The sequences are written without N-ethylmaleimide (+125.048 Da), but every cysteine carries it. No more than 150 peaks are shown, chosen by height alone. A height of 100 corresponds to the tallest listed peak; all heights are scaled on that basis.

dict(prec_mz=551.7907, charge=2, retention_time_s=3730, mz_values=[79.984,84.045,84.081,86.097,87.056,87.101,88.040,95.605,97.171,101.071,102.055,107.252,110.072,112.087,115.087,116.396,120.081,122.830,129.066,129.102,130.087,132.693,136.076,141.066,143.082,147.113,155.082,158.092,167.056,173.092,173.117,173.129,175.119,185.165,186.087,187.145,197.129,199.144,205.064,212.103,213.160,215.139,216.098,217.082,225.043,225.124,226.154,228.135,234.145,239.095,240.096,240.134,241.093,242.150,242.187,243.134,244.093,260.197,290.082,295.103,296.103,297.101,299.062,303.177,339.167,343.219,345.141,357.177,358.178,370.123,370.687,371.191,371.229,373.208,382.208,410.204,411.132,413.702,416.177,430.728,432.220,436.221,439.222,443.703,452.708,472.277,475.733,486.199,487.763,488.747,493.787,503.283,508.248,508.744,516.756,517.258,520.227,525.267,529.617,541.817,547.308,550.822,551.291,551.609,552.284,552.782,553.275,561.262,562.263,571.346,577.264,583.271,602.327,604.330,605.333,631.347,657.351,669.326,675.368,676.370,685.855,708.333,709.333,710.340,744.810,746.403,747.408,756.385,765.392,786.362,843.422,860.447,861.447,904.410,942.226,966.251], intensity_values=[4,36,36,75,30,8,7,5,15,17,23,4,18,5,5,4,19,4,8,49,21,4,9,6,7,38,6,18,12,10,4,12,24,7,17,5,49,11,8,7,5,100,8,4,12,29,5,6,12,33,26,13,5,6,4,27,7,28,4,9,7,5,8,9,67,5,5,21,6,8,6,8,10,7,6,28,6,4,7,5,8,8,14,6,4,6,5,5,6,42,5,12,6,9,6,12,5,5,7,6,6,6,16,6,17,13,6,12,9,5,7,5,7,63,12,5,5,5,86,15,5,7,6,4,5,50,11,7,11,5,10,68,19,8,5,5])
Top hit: ELNAATNEIK (near certain, 99%)
Molecular formula: C46H79N13O18 | Intensity explained: 57% | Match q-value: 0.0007 | Precursor neutral mass: 1101.567 Da
Peak assignments:
84.05 immonium E-H2O
84.08 immonium K-NH3
86.10 immonium L/I
87.06 immonium N
87.10 immonium L/I 13C
102.06 a1
115.09 internal AA-CO
129.10 y1-H2O
130.09 y1-NH3
143.08 internal AA
147.11 y1
155.08 internal AT-H2O
158.09 internal NA-CO
173.09 internal AT
186.09 internal NA
215.14 a2
216.10 internal TN
225.12 b2-H2O
228.14 internal LN
242.19 y2-H2O
243.13 b2
244.09 internal NE
260.20 y2
339.17 b3-H2O
345.14 internal TNE
357.18 b3
358.18 b3 13C
371.23 y3-H2O
410.20 b4-H2O
416.18 internal ATNE
430.73 y8^2
503.28 y4
583.27 b6-NH3
604.33 y5
605.33 y5 13C
657.35 y6-H2O
675.37 y6
676.37 y6 13C
746.40 y7
747.41 y7 13C
843.42 y8-NH3
860.45 y8
861.45 y8 13C

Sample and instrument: This one is from Drosophila melanogaster. Experimental condition: strain: S2R+; material: cells; genotype: control knockdown (lacZ dsRNA). Cleaved with trypsin. Which instrument and fragmentation? Q Exactive Plus and HCD.